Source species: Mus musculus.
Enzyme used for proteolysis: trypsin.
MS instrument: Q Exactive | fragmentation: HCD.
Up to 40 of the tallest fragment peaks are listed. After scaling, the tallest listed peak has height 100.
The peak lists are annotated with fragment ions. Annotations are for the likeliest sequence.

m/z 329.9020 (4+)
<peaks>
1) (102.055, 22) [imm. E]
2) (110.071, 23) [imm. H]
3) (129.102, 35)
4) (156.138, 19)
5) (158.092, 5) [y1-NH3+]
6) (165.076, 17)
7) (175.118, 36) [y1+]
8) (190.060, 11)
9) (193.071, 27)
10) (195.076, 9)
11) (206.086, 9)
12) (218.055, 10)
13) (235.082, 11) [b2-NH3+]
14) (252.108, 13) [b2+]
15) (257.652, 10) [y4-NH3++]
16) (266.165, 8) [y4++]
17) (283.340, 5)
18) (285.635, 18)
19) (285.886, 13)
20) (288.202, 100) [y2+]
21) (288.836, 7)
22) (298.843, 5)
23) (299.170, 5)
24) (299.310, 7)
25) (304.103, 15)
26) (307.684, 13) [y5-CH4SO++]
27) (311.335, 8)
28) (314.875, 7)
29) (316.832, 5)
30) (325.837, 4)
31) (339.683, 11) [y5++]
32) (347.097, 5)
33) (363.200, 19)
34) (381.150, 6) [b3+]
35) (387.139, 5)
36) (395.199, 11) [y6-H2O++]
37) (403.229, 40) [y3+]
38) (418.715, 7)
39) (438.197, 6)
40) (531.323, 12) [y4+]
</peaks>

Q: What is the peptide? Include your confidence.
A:
#1 NHEEEM[Oxidation]KDLR, confident

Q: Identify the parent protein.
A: Keratin, type I cytoskeletal 10 (KRT10, P13645, Homo sapiens), residues 286 to 295.